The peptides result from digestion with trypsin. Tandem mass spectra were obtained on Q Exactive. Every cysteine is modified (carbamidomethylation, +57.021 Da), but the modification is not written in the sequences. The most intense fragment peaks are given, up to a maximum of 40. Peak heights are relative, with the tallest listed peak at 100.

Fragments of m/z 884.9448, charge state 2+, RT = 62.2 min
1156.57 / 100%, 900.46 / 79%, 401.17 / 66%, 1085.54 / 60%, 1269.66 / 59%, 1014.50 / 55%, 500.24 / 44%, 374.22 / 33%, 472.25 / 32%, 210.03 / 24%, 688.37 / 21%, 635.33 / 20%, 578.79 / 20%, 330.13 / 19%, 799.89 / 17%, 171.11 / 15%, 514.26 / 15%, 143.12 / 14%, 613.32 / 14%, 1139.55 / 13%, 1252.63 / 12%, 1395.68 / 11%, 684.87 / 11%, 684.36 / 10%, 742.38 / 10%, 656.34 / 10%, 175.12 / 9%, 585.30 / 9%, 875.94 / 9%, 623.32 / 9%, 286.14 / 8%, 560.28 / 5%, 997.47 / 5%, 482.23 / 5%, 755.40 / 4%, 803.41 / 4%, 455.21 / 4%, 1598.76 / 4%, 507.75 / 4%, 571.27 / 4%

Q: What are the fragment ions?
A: 175.12 y1 +R, 374.22 y3 +QA, 560.28 y5 +AD, 688.37 y6 +K, 803.41 y7 +D, 900.46 y8 +P, 1014.50 y9 +N, 507.75 y9^2, 1085.54 y10 +A, 1156.57 y11 +A, 578.79 y11^2, 1269.66 y12 +I, 635.33 y12^2, 684.87 y13^2 +V, 742.38 y14^2 +D, 799.89 y15^2 +D, 171.11 b2 +AV, 286.14 b3 +D, 401.17 b4 +D, 500.24 b5 +V, 613.32 b6 +I, 684.36 b7 +A, 755.40 b8 +A, 1395.68 b14, 997.47 y9-NH3, 1139.55 y11-NH3, 1252.63 y12-NH3, 482.23 b5-H2O, 143.12 a2, 472.25 a5, 875.94 p-H2O^2, 330.13 int(VDD)

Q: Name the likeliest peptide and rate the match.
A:
#1 AVDDVIAANPDKADQAR, 0.99

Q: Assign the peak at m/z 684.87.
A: The ion y13^2 accounts for m/z 684.87: the last 13 residues (VIAANPDKADQAR), charge 2+.

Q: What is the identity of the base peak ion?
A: mz=1156.57; ion=y11; description=the last 11 residues (AANPDKADQAR), charge 1+